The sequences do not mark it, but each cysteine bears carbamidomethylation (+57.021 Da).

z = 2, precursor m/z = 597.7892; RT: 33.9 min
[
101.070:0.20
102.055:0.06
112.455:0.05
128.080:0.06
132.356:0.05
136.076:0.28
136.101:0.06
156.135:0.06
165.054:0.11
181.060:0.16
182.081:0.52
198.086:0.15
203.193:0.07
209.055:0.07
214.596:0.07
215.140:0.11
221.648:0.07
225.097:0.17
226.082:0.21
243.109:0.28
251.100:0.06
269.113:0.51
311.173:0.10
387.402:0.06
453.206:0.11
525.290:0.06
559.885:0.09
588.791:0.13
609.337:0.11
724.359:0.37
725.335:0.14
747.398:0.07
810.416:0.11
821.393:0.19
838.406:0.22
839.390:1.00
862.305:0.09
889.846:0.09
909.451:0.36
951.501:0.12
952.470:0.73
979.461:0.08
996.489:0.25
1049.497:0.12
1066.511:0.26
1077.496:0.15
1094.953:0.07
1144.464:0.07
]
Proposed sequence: QNLN(deam)DRLASY - 99%
Modifications: deamidation on N4
Molecular formula: C50H79N15O19
Backbone bonds with an ion: 7 of 9
Neutral mass: 1193.564 Da
Stretches of unproven order: R6-A8
Fragment annotation: 101.070 -> a1, 136.076 -> Imm-Y, 182.081 -> y1, 225.097 -> b2-H2O, 226.082 -> b2-NH3, 243.109 -> b2, 251.100 -> y2-H2O, 269.113 -> y2, 453.206 -> b4-H2O, 588.791 -> p-H2O²⁺, 609.337 -> y5, 724.359 -> y6, 838.406 -> b7-NH3, 839.390 -> y7, 909.451 -> b8-NH3, 952.470 -> y8, 1049.497 -> y9-NH3, 1066.511 -> y9

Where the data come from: Biological source: Homo sapiens. The fragmentation method was HCD.